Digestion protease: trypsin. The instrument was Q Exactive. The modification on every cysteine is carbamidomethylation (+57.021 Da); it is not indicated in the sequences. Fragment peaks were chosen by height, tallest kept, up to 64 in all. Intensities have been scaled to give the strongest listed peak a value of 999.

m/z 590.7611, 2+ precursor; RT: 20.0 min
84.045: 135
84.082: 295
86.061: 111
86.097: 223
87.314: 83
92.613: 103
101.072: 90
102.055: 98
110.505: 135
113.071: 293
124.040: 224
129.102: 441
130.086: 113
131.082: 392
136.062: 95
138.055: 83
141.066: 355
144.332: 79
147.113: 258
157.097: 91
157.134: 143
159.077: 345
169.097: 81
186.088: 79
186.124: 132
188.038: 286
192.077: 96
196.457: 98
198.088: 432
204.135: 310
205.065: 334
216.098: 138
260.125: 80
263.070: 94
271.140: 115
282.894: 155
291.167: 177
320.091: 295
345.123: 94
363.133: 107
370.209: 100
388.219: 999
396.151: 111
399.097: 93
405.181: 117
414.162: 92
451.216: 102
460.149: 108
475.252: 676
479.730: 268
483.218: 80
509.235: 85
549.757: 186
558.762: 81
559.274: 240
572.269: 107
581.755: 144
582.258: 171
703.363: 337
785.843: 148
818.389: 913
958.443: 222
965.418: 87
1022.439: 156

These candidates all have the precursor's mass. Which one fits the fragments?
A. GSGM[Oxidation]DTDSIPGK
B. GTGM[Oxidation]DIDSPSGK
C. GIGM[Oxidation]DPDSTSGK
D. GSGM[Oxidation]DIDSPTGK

Answer: B

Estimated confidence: 99%
Assigned peaks: K-17 immonium 84.082 | L/I immonium 86.097 | y1-18 129.102 | y1-17 130.086 | a2 131.082 | b2-18 141.066 | y1 147.113 | b2 159.077 | y2-18 186.124 | b3-18 198.088 | y2 204.135 | internal GM[Oxidation] 205.065 | b3 216.098 | internal M[Oxidation]D 263.070 | y3 291.167 | internal GM[Oxidation]D 320.091 | b4-18 345.123 | b4 363.133 | y4-18 370.209 | y4 388.219 | b5-64 414.162 | y9-64^2 451.216 | b5-18 460.149 | y5 475.252 | y9^2 483.218 | parent-64^2 558.762 | y6-18 572.269 | parent-18^2 581.755 | parent-18^2+i 582.258 | y7 703.363 | y8 818.389 | y10-64 958.443 | y9 965.418 | y10 1022.439